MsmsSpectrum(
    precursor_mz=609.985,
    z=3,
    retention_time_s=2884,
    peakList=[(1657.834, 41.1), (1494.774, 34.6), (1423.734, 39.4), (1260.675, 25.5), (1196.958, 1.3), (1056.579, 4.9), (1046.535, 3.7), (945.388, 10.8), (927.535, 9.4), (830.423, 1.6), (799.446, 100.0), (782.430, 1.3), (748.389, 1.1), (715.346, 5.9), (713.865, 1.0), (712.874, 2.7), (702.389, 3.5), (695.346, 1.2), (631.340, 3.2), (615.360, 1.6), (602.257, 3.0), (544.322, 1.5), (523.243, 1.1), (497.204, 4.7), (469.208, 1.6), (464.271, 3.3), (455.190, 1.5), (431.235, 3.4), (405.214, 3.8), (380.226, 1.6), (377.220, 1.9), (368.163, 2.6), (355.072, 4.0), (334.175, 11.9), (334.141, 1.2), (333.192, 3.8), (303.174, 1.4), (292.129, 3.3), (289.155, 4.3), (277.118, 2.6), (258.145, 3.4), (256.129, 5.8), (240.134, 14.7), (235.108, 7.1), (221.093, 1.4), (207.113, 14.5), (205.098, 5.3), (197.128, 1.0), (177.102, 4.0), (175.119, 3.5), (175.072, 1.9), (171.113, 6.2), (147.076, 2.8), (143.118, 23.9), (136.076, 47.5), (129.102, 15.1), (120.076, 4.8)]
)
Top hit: GIYAYGFEKPSAIQQR (0.99)
Modified residues: none
Molecular formula: C84H126N22O24
Calculated mass: 1826.9315 Da
Share of listed intensity explained: 85%
Cleavages seen: 13 of 15
Observed mass: 1826.933 Da
Order not fixed by the main ion series: G1-I2, G6-F7
Fragment matches: 136.076 (imm(Y)), 143.118 (a2), 171.113 (b2), 175.119 (y1), 177.102 (internal-GF-CO), 205.098 (internal-GF), 207.113 (internal-YA-CO), 221.093 (internal-YG), 235.108 (internal-YA), 240.134 (internal-EK-H2O), 256.129 (internal-PSA), 258.145 (internal-EK), 277.118 (internal-FE), 292.129 (internal-AYG), 303.174 (y2), 334.141 (internal-GFE), 334.175 (b3), 368.163 (internal-YGF), 377.220 (a4), 405.214 (b4), 431.235 (y3), 455.190 (internal-YAYG), 464.271 (y8++), 497.204 (internal-YGFE), 544.322 (y4), 615.360 (y5), 702.389 (y6), 782.430 (y7-NH3), 799.446 (y7), 927.535 (y8), 1056.579 (y9), 1260.675 (y11), 1423.734 (y12), 1494.774 (y13), 1657.834 (y14)

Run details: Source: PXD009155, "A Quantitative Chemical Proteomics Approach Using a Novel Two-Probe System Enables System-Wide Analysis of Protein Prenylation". Species listed for the study: Homo sapiens and Mus musculus. enzyme=trypsin. Spectrometer: Q Exactive.